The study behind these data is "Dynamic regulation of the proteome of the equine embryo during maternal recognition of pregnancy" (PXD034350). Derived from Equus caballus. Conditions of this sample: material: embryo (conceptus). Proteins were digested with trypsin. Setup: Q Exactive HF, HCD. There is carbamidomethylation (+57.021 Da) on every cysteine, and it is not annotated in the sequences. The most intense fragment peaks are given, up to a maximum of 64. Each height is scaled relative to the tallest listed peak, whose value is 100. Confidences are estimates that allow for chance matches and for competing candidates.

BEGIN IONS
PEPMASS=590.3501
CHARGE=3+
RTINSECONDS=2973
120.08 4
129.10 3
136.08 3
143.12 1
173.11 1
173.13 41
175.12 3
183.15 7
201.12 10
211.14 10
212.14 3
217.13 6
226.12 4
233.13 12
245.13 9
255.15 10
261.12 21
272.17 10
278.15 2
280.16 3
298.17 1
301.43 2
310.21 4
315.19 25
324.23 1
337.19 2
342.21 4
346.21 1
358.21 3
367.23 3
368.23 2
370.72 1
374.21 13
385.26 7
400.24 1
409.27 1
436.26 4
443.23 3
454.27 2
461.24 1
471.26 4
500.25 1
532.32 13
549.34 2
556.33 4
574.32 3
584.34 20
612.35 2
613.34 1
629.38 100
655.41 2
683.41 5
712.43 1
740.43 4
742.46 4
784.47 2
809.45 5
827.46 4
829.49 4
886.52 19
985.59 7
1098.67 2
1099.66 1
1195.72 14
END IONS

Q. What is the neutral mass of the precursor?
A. Subtract 1.00728 from the m/z and multiply the result by 3: 1768.028 Da.

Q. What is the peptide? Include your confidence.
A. SLPYLPLVGSLPFLPR, high

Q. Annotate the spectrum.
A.
120.08  imm. F
136.08  imm. Y
173.13  a2
175.12  y1
183.15  int LP-CO
201.12  b2
211.14  int LP
217.13  int PF-CO
233.13  int PY-CO
245.13  int PF
255.15  y2-NH3
261.12  int PY
272.17  y2
280.16  b3-H2O
298.17  b3
310.21  int PLV
315.19  y5 2+
324.23  int LPL
358.21  int LPF
367.23  int PLVG
368.23  y3-NH3
374.21  int LPY
385.26  y3
443.23  b4-H2O
454.27  int PLVGS
461.24  b4
471.26  int PYLP
532.32  y4
574.32  b5
584.34  precursor-H2O 3+
612.35  y5-NH3
629.38  y5
683.41  int PYLPLV
742.46  y6
784.47  b7
829.49  y7
886.52  y8
985.59  y9
1098.67  y10
1195.72  y11

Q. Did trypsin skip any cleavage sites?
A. Count: 0.

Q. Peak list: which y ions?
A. y1, y2, y3, y4, y5, y6, y7, y8, y9, y10 and y11.